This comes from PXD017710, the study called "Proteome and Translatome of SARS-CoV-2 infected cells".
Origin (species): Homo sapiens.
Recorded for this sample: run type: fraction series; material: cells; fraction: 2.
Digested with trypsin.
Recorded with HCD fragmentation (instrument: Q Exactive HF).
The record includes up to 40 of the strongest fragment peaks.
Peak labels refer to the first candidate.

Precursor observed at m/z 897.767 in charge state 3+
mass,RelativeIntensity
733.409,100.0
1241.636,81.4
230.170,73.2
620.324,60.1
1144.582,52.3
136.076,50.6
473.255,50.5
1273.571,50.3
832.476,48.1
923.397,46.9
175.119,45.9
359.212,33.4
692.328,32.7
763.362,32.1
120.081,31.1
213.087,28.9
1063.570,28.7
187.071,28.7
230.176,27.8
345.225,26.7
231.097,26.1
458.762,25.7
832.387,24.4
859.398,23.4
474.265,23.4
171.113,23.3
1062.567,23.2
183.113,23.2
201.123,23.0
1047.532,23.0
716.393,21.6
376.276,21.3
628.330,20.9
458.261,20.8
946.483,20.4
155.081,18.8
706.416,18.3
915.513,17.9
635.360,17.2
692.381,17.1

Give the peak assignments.
1241.636	y11
230.170	intact tag
1144.582	y10
1273.571	b9-CH4SO
923.397	b5
175.119	y1
692.328	b3
763.362	b4
345.225	y3
859.398	b5-CH4SO
474.265	y4
1047.532	y9
716.393	y6
628.330	b3-CH4SO
946.483	y8

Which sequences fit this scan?
[+229.1629]-WM[+15.9949]EAC[+57.0215]LGEDLPPTTELEEGLR
Chance of being right: 0.99

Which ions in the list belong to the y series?
y1, y3, y4, y6, y8, y9, y10 and y11.